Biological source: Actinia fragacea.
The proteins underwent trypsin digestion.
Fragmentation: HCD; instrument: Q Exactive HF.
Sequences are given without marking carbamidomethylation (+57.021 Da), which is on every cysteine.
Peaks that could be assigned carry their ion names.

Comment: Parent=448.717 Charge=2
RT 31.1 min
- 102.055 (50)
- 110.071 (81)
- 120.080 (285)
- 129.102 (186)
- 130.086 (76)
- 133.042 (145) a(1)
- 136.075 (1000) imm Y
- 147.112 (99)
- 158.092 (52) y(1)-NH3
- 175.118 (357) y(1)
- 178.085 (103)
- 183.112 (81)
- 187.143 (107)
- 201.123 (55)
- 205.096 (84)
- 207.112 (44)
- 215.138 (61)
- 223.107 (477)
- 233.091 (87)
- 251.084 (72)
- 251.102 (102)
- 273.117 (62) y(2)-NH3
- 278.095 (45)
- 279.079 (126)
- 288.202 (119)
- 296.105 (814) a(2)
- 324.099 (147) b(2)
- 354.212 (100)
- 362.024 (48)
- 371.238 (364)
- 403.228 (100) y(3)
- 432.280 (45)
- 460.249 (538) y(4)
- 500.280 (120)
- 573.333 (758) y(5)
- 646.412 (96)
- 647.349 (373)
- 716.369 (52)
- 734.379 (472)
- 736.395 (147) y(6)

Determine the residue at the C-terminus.
The residue is arginine (R).

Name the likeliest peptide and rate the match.
1. CYLGLDR | 99%

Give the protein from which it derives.
Uncharacterized protein LOC116307463 (LOC116307463, A0A6P8J9S9, Actinia tenebrosa), residues 24 to 30.